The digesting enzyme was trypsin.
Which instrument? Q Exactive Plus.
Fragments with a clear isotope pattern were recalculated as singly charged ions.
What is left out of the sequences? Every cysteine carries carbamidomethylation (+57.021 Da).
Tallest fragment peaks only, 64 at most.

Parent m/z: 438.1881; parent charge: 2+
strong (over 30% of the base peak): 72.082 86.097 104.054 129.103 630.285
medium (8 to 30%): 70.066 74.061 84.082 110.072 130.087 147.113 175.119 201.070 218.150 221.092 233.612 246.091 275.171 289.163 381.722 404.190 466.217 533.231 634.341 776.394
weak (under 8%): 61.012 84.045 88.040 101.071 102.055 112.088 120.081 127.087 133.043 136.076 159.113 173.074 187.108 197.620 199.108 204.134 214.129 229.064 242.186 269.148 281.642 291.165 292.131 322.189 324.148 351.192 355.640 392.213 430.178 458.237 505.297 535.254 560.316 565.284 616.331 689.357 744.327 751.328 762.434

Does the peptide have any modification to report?
Modifications to report: none.

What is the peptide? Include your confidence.
  MNPEDNR (prob. 99%)

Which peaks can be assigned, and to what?
y(1) at 175.119 | y(2) at 289.163 | y(3) at 404.190 | y(4) at 533.231 | y(5) at 630.285 | y(6) at 744.327 | b(2) at 246.091 | b(2)-NH3 at 229.064 | Imm-P at 70.066 | Imm-E-H2O at 84.045 | Imm-D at 88.040 | Imm-E at 102.055 | Imm-M at 104.054 | Imm-R-NH3 at 112.088

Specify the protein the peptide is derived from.
Formate dehydrogenase iron-sulfur subunit (fdxH, A0A0A6H6W5), residues 150 to 156.

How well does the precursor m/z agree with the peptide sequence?
Computed m/z 438.1874, giving +1.5 ppm error.

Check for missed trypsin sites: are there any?
There are none.